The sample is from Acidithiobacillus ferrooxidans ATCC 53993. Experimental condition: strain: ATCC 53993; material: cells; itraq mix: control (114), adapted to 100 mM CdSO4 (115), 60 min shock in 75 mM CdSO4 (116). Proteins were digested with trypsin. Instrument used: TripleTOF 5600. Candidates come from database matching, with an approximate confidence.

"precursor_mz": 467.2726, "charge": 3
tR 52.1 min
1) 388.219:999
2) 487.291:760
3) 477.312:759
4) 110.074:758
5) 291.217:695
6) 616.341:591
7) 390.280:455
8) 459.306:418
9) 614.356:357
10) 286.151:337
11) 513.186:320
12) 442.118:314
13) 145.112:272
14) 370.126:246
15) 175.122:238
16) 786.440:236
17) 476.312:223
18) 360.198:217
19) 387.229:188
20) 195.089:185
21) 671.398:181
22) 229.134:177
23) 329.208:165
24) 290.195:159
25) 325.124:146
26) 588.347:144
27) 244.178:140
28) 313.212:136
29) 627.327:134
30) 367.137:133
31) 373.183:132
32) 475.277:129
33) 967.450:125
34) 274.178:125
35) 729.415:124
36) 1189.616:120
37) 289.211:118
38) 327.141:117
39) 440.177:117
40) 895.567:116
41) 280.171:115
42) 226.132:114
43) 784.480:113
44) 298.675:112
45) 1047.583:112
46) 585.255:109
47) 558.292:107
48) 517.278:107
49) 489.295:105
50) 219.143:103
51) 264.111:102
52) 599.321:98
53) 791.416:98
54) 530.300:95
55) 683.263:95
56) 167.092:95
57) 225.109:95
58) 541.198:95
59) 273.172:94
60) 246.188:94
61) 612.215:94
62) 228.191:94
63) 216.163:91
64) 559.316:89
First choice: [iTRAQ4plex]-VSGVELGHSVK[iTRAQ4plex]
Est. probability: 99%
Competing matches: none found
Chemical formula: C56[13C]6H106N16[15N]2O18
Monoisotopic mass: 1398.8074 Da
Precursor mass error: -8.2 ppm
Backbone bonds with an ion: 8 of 10
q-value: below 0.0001
Measured neutral mass: 1398.796 Da
Residues the ladder does not order: S2-V4
Ions assigned:
1) 388.219:999 "none"
2) 487.291:760 "b4"
3) 477.312:759 "y3"
4) 110.074:758 "none"
5) 291.217:695 "y1"
6) 616.341:591 "b5"
7) 390.280:455 "y2"
8) 459.306:418 "y3-H2O"
9) 614.356:357 "none"
10) 286.151:337 "none"
11) 513.186:320 "none"
12) 442.118:314 "none"
13) 145.112:272 "none"
14) 370.126:246 "none"
15) 175.122:238 "none"
16) 786.440:236 "b7"
17) 476.312:223 "none"
18) 360.198:217 "none"
19) 387.229:188 "none"
20) 195.089:185 "none"
21) 671.398:181 "y5"
22) 229.134:177 "none"
23) 329.208:165 "none"
24) 290.195:159 "none"
25) 325.124:146 "none"
26) 588.347:144 "a5"
27) 244.178:140 "b1"
28) 313.212:136 "none"
29) 627.327:134 "none"
30) 367.137:133 "none"
31) 373.183:132 "none"
32) 475.277:129 "none"
33) 967.450:125 "none"
34) 274.178:125 "none"
35) 729.415:124 "b6"
36) 1189.616:120 "none"
37) 289.211:118 "none"
38) 327.141:117 "none"
39) 440.177:117 "none"
40) 895.567:116 "none"
41) 280.171:115 "none"
42) 226.132:114 "none"
43) 784.480:113 "y6"
44) 298.675:112 "none"
45) 1047.583:112 "none"
46) 585.255:109 "none"
47) 558.292:107 "none"
48) 517.278:107 "none"
49) 489.295:105 "none"
50) 219.143:103 "none"
51) 264.111:102 "none"
52) 599.321:98 "none"
53) 791.416:98 "none"
54) 530.300:95 "none"
55) 683.263:95 "none"
56) 167.092:95 "none"
57) 225.109:95 "none"
58) 541.198:95 "none"
59) 273.172:94 "none"
60) 246.188:94 "none"
61) 612.215:94 "none"
62) 228.191:94 "none"
63) 216.163:91 "none"
64) 559.316:89 "none"